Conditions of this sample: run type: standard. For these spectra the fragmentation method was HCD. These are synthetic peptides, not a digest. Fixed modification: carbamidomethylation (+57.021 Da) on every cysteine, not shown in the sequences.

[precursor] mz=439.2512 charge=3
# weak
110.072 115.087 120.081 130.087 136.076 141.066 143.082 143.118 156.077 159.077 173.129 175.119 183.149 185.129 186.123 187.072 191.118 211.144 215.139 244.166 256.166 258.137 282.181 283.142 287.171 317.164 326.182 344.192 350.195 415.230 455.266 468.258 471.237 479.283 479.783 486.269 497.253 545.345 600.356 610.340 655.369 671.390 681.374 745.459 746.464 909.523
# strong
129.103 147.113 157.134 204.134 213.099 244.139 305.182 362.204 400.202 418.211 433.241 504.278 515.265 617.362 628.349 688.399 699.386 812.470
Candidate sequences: {"KGMTPLALAAGTGK": "secure"}
Modifications: none
Chemical formula: C57H102N16O17S
Error: -0.9 ppm
Share of listed intensity explained: 82%
Peak assignments: 115.087 is AA-CO internal; 129.103 is y(1)-H2O; 130.087 is y(1)-NH3; 141.066 is GT-H2O internal; 143.082 is AA internal; 147.113 is y(1); 157.134 is LA-CO internal; 159.077 is GT internal; 183.149 is PL-CO internal; 185.129 is LA internal; 186.123 is b(2); 204.134 is y(2); 211.144 is PL internal; 256.166 is ALA internal; 258.137 is b(5)++; 282.181 is PLA internal; 287.171 is y(3)-H2O; 305.182 is y(3); 317.164 is b(3); 344.192 is y(4)-H2O; 350.195 is b(7)++; 362.204 is y(4); 400.202 is b(4)-H2O; 415.230 is y(5)-H2O; 418.211 is b(4); 433.241 is y(5); 486.269 is y(6)-H2O; 497.253 is b(5)-H2O; 504.278 is y(6); 515.265 is b(5); 600.356 is a(6); 610.340 is b(6)-H2O; 617.362 is y(7); 628.349 is b(6); 671.390 is a(7); 681.374 is b(7)-H2O; 688.399 is y(8); 699.386 is b(7); 812.470 is b(8)